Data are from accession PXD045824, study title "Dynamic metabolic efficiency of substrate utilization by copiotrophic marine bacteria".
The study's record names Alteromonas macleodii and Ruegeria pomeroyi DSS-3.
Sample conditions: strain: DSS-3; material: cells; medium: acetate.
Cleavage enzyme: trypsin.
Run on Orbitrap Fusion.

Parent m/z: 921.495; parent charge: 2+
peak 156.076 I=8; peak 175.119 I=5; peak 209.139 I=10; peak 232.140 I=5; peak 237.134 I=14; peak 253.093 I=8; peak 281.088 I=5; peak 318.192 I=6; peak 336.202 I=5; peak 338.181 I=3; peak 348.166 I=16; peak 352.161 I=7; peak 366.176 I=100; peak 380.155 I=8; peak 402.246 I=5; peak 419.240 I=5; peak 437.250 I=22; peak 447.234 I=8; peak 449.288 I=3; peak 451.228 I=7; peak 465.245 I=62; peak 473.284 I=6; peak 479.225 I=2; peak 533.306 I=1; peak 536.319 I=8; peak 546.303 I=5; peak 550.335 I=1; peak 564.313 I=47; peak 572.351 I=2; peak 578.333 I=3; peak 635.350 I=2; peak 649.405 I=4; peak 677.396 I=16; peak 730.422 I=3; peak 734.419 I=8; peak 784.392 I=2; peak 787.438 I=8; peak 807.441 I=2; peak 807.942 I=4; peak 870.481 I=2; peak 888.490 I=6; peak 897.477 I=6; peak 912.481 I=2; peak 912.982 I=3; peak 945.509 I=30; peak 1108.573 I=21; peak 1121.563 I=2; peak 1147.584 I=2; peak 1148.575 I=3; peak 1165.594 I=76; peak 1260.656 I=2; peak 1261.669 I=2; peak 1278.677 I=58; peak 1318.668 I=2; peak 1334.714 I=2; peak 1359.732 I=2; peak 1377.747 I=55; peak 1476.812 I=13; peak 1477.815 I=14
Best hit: LDHVVLGYGTGGTVAGLGR (confidence 99%)
Chemical formula: C81H132N24O25; Calculated mass: 1840.9795 Da; Intensity explained: 93%; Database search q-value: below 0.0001; Protein match: Cysteine synthase B (cysK, Q5LR83); Residues: 177-195; Protein's organism: Ruegeria pomeroyi; Observed mass: 1840.975 Da; Stretches of unproven order: L1-D2, G12-T13, G16-L17
Assigned peaks: 175.119 is y1+, 209.139 is HV-CO internal, 232.140 is y2+, 237.134 is HV internal, 253.093 is DH internal, 336.202 is HVV internal, 338.181 is a3+, 348.166 is b3-H2O+, 352.161 is DHV internal, 366.176 is b3+, 402.246 is y4+, 437.250 is a4+, 447.234 is b4-H2O+, 449.288 is HVVL internal, 451.228 is DHVV internal, 465.245 is b4+, 473.284 is y5+, 536.319 is a5+, 546.303 is b5-H2O+, 564.313 is b5+, 572.351 is y6+, 649.405 is a6+, 677.396 is b6+, 730.422 is y8+, 734.419 is b7+, 787.438 is y9+, 807.441 is y17++, 807.942 is y17++ iso1, 870.481 is y10-H2O+, 888.490 is y10+, 897.477 is b8+, 912.982 is precursor-NH3++, 945.509 is y11+, 1108.573 is y12+, 1147.584 is y13-H2O+, 1148.575 is y13-NH3+, 1165.594 is y13+, 1260.656 is y14-H2O+, 1261.669 is y14-H2O+ iso1, 1278.677 is y14+, 1359.732 is y15-H2O+, 1377.747 is y15+, 1476.812 is y16+, 1477.815 is y16+ iso1